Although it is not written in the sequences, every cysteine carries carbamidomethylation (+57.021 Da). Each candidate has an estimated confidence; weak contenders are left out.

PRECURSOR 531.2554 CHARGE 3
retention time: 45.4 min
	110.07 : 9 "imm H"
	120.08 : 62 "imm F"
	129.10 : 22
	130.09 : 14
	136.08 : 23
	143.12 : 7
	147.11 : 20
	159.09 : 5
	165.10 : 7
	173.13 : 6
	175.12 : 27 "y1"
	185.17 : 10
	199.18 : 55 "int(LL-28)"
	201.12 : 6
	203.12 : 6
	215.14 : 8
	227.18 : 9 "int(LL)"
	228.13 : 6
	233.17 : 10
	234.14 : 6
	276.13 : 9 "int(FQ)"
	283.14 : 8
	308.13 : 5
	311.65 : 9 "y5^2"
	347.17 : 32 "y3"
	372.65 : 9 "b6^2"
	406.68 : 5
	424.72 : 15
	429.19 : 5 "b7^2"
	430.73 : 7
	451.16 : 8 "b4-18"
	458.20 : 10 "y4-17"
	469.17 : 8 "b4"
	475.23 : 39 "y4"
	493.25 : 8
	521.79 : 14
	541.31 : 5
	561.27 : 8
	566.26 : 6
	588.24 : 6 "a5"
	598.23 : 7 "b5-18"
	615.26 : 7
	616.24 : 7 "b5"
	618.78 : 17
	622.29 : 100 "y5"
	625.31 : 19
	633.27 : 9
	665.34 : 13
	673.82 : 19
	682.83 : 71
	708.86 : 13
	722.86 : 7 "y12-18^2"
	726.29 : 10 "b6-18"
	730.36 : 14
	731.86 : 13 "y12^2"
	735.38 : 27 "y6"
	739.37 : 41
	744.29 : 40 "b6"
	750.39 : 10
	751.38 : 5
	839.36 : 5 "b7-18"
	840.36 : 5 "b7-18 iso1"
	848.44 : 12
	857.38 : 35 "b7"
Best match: ESHDFQLLFQGDR, probability 0.99
Elemental formula: C70H102N20O23; Calculated monoisotopic mass: 1590.7427 Da; Bond coverage: 9 of 12; Protein's organism: Psylliodes chrysocephalus; Measured neutral mass: 1590.744 Da; Order not fixed by the main ion series: S2-D4, G11-D12

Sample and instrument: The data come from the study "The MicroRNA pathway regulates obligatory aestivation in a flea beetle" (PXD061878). The sample comes from Psylliodes chrysocephalus. Recorded for this sample: material: whole body, adult females (pool of 4). Peptides were produced with trypsin as the protease. Peptides were fragmented with HCD and the spectra were recorded on Q Exactive.